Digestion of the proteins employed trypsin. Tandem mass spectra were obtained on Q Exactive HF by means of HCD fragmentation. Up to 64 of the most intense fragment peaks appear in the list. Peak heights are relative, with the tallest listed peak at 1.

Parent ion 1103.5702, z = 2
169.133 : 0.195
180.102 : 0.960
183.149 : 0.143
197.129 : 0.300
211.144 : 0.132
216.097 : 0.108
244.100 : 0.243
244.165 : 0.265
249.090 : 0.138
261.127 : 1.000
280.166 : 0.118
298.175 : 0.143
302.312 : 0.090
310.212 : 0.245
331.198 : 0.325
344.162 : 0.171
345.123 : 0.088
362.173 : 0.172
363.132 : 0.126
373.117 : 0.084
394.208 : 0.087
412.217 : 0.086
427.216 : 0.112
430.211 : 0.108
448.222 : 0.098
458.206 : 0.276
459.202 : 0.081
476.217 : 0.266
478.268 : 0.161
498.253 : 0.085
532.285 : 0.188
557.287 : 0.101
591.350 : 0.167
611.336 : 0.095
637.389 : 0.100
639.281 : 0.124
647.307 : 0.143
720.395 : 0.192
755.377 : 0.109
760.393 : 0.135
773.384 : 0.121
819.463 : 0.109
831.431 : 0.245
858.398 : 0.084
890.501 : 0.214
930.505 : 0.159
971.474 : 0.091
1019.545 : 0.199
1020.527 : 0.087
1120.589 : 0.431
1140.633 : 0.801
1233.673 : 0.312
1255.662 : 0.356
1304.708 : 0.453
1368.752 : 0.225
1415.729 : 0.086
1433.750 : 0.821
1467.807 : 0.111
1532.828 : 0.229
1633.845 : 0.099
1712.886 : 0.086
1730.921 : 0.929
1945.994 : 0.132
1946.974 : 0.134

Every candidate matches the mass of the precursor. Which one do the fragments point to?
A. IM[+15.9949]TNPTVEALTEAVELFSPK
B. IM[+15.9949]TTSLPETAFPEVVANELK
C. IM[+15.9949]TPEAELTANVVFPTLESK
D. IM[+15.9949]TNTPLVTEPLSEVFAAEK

A. b and y ion matches: 20 for A, 5 for B, 3 for C and 6 for D.

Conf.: secure, 99%
Fragment ions: y2 244.17; y3 331.20; y4 478.27; y5 591.35; y6 720.40; y7 819.46; y8 890.50; y9 1019.55; y10 1120.59; y11 1233.67; y12 1304.71; y13 1433.75; y14 1532.83; y15 1633.85; y16 1730.92; y18 1945.99; b2 261.13; b3 362.17; b4 476.22; b7 773.38; y13-H2O 1415.73; y16-H2O 1712.89; b2-CH4SO 197.13; b3-CH4SO 298.18; b3-H2O 344.16; b4-CH4SO 412.22; b4-H2O 458.21; b7-H2O 755.38; a4 448.22; TN internal 216.10; M[+15.9949]T internal 249.09; M[+15.9949]TN-H2O internal 345.12; M[+15.9949]TN internal 363.13; PTVE internal 427.22; PTVEA internal 498.25; PTVEAL internal 611.34